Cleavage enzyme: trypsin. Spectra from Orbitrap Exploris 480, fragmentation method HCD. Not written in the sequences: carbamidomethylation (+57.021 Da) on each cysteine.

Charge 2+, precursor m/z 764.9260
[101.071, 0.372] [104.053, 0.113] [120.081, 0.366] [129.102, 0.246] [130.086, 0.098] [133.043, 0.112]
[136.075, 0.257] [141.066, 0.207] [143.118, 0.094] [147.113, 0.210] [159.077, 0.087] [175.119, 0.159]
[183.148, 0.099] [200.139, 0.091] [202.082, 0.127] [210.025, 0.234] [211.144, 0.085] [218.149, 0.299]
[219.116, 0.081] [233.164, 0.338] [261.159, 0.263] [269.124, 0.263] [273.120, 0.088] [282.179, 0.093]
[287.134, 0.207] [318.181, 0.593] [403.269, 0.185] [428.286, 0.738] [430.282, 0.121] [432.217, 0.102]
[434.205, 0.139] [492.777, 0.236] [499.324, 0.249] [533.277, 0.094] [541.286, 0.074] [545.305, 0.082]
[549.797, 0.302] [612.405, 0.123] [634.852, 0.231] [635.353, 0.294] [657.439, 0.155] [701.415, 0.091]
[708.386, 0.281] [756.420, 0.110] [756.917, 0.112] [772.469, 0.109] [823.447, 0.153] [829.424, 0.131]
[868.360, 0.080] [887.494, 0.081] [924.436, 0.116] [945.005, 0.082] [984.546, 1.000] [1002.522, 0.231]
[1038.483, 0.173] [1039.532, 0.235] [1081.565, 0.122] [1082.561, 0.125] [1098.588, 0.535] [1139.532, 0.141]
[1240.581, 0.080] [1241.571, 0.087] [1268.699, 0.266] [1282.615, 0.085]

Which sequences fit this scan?
IFGINPDDKVALAR
Assignment confidence: 99%

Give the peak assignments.
* 120.081 = F immonium
* 175.119 = y1
* 233.164 = a2
* 261.159 = b2
* 318.181 = b3
* 430.282 = y4
* 492.777 = y9²⁺
* 541.286 = b10-H2O²⁺
* 545.305 = b5
* 549.797 = y10²⁺
* 634.852 = y12²⁺
* 635.353 = y12²⁺ 13C
* 657.439 = y6
* 708.386 = y13²⁺
* 756.420 = prec-NH3²⁺
* 756.917 = prec-NH3²⁺ 13C
* 772.469 = y7
* 887.494 = y8
* 984.546 = y9
* 1081.565 = b10-H2O
* 1082.561 = b10-NH3
* 1098.588 = y10
* 1268.699 = y12

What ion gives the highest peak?
For m/z 984.546, the assignment is y9: the last 9 residues (PDDKVALAR), charge 1+.

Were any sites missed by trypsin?
The chain stayed uncut after K9, which makes 1.